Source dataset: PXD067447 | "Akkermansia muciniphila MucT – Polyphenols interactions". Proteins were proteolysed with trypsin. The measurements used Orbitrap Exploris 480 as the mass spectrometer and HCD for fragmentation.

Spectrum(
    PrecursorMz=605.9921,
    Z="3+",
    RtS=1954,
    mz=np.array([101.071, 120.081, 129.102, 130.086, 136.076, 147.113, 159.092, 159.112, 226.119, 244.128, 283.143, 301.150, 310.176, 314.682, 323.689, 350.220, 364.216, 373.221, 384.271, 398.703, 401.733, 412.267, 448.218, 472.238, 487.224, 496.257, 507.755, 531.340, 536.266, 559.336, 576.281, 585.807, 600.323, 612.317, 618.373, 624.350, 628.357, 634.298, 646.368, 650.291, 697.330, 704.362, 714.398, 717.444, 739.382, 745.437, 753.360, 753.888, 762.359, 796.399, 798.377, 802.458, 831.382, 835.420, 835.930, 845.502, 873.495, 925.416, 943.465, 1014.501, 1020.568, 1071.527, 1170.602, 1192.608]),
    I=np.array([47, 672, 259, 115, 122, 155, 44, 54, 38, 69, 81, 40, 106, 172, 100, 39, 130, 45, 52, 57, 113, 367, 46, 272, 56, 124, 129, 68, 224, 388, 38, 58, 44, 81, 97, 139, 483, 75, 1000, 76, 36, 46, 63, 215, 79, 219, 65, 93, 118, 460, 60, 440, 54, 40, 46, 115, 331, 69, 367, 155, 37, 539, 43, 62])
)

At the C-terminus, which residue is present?
Residue: lysine (K).

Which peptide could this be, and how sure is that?
1. RAAIFSVGAFGDKWYK (confident)

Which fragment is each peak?
147.113 -> y1 | 310.176 -> y2 | 496.257 -> y3 | 624.350 -> y4 | 739.382 -> y5 | 796.399 -> y6 | 398.703 -> y6++ | 943.465 -> y7 | 472.238 -> y7++ | 1014.501 -> y8 | 507.755 -> y8++ | 1071.527 -> y9 | 536.266 -> y9++ | 1170.602 -> y10 | 585.807 -> y10++ | 412.267 -> b4 | 559.336 -> b5 | 646.368 -> b6 | 323.689 -> b6++ | 745.437 -> b7 | 373.221 -> b7++ | 802.458 -> b8 | 401.733 -> b8++ | 873.495 -> b9 | 1020.568 -> b10 | 1192.608 -> b12 | 835.420 -> b15++ | 129.102 -> y1-H2O | 130.086 -> y1-NH3 | 628.357 -> b6-H2O | 314.682 -> b6-H2O++ | 364.216 -> b7-H2O++ | 384.271 -> a4 | 531.340 -> a5 | 618.373 -> a6 | 717.444 -> a7 | 845.502 -> a9 | 244.128 -> int(DK) | 301.150 -> int(GDK) | 448.218 -> int(FGDK) | 120.081 -> immonium F | 136.076 -> immonium Y | 159.092 -> immonium W

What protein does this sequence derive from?
Alanine--glyoxylate transaminase (Amuc_0703, B2UQ05), residues 76 to 91.

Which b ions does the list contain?
b4, b5, b6, b7, b8, b9, b10, b12 and b15.

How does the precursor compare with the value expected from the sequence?
m/z (calc) = 605.9895; error = +4.2 ppm.

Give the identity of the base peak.
It is b6 at m/z 646.368: the first 6 residues (RAAIFS), charge 1+.